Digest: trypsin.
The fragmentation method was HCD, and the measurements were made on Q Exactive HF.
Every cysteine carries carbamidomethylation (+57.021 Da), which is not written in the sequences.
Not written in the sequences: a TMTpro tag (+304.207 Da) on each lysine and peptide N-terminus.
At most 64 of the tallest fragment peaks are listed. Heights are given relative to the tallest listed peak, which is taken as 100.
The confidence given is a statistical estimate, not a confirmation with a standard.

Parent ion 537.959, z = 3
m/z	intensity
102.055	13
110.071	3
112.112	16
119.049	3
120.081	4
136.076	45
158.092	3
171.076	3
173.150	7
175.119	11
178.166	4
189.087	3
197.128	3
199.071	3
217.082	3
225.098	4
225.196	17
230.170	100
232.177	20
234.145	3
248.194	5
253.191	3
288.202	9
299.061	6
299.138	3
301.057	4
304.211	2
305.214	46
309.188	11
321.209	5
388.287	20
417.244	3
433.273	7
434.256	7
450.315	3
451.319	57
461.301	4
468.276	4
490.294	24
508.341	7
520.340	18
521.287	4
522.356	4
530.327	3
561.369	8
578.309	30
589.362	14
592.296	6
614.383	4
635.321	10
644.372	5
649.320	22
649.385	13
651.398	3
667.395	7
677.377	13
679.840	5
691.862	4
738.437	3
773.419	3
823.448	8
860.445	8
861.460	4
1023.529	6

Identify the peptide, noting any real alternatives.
{"QGVYSENLEIR": 0.99}

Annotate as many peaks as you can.
immonium E (102.055); immonium Y (136.076); y1-NH3 (158.092); y1 (175.119); y2 (288.202); cleaved tag (305.214); y3 (417.244); b1 (433.273); b2 (490.294); y4 (530.327); a3 (561.369); b3 (589.362); y5 (644.372); y6 (773.419); y7 (860.445)

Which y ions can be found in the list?
y1, y2, y3, y4, y5, y6 and y7.